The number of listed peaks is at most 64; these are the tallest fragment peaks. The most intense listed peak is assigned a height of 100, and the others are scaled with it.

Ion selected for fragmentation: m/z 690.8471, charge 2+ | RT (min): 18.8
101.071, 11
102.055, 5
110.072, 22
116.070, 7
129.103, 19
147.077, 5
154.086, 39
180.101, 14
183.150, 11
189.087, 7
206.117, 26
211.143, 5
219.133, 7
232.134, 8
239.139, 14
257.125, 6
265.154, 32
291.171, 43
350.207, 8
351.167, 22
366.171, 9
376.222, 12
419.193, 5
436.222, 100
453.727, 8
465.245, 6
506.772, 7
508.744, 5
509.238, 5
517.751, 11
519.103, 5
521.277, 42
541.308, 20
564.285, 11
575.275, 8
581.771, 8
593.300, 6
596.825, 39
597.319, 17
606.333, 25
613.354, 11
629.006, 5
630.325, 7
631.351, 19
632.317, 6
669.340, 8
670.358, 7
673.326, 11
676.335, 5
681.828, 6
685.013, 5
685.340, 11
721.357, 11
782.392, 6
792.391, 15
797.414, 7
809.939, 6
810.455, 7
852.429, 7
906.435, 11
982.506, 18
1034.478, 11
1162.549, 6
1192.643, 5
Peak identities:
101.071 → Imm-Q
102.055 → a(1)
110.072 → Imm-H
219.133 → y(2)
366.171 → b(3)
453.727 → b(8) 2+
465.245 → b(4)
508.744 → b(9)-H2O 2+
509.238 → b(9)-NH3 2+
517.751 → b(9) 2+
581.771 → b(10) 2+
593.300 → b(5)
681.828 → prec-H2O 2+
721.357 → b(6)
792.391 → b(7)
906.435 → b(8)
1034.478 → b(9)
1162.549 → b(10)
First choice: EVHVQQANQQLS
Est. probability: 0.90
Monoisotopic mass: 1379.6793 Da
Precursor mass error: +0.2 ppm
Intensity explained: 19%
Backbone bonds with an ion: 8 of 11
Protein: Syntaxin-7 (STX7, O15400)
Position in protein: 214-225
Organism: Homo sapiens

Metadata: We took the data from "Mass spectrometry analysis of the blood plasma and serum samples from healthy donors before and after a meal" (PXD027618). organism=Homo sapiens. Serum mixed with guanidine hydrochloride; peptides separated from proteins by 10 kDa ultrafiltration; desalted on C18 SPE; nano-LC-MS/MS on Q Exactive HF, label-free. Recorded for this sample: material: blood serum; clinical group: healthy; extract: endogenous peptides (below 10 kDa ultrafiltrate, C18 desalted). No protease was used to prepare these peptides. Source instrument: Q Exactive HF.